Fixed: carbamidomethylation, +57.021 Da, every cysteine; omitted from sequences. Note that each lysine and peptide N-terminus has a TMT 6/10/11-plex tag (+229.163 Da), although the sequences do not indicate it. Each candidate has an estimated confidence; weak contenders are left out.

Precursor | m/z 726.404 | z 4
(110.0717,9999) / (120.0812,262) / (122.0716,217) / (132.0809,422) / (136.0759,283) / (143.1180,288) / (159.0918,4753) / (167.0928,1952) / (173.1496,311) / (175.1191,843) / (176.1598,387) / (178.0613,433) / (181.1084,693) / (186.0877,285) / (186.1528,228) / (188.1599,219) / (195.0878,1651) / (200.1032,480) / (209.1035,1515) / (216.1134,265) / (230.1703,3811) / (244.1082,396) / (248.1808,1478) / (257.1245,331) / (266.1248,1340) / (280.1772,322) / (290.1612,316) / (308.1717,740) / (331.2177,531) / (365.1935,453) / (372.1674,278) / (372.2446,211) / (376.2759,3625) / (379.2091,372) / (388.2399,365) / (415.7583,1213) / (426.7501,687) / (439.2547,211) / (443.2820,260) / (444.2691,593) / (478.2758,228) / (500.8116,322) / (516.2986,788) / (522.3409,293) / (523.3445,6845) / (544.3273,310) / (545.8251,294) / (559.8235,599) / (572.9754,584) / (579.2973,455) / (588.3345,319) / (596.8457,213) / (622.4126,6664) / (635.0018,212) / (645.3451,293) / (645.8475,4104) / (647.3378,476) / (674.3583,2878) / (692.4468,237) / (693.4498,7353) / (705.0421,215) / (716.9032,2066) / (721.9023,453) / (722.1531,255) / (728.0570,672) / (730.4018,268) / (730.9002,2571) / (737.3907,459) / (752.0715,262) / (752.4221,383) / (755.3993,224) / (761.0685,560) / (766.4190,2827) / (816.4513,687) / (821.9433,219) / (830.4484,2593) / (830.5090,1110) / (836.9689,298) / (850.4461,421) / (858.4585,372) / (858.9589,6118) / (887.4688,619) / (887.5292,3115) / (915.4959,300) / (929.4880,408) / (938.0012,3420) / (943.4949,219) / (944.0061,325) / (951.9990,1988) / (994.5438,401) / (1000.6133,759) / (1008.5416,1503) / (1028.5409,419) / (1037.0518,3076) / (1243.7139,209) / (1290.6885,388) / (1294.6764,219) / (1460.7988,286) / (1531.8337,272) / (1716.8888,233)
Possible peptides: {"TGQMNKGDGIAQGWLGHAVFK": "almost certain, 99%"}
Molecular formula: C122[13C]12H211N32[15N]3O34S
Monoisotopic mass: 2901.5892 Da
Bond coverage: 19 of 20
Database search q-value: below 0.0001
Neutral mass: 2901.587 Da
Fragment matches:
  376.2759 y1
  523.3445 y2
  622.4126 y3
  693.4498 y4
  830.5090 y5
  415.7583 y5++
  887.5292 y6
  444.2691 y6++
  1000.6133 y7
  500.8116 y7++
  1243.7139 y9
  721.9023 y11++
  331.2177 b1
  388.2399 b2
  516.2986 b3
  647.3378 b4
  559.8235 b6++
  588.3345 b7++
  1290.6885 b8
  645.8475 b8++
  674.3583 b9++
  1460.7988 b10
  730.9002 b10++
  1531.8337 b11
  766.4190 b11++
  830.4484 b12++
  858.9589 b13++
  951.9990 b14++
  1008.5416 b15++
  1037.0518 b16++
  737.3907 b17+++
  761.0685 b18+++
  850.4461 b13-NH3++
  1028.5409 b16-NH3++
  722.1531 precursor-NH3++++
  167.0928 int(GH-CO)
  181.1084 int(HA-CO)
  186.0877 int(GQ)
  195.0878 int(GH)
  200.1032 int(AQ)
  209.1035 int(HA)
  216.1134 int(GW-CO)
  244.1082 int(GW)
  257.1245 int(AQG)
  266.1248 int(GHA)
  308.1717 int(LGH)
  365.1935 int(GHAV)
  372.1674 int(QGW)
  379.2091 int(LGHA)
  110.0717 H immonium
  120.0812 F immonium
  159.0918 W immonium
  230.1703 intact tag

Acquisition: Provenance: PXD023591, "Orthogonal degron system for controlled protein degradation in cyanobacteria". Sample organism: Synechococcus elongatus PCC 7942 = FACHB-805. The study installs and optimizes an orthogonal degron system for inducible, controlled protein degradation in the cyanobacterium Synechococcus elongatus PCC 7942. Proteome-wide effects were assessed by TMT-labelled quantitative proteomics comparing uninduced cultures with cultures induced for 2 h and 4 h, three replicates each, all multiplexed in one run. The digest was prepared with trypsin.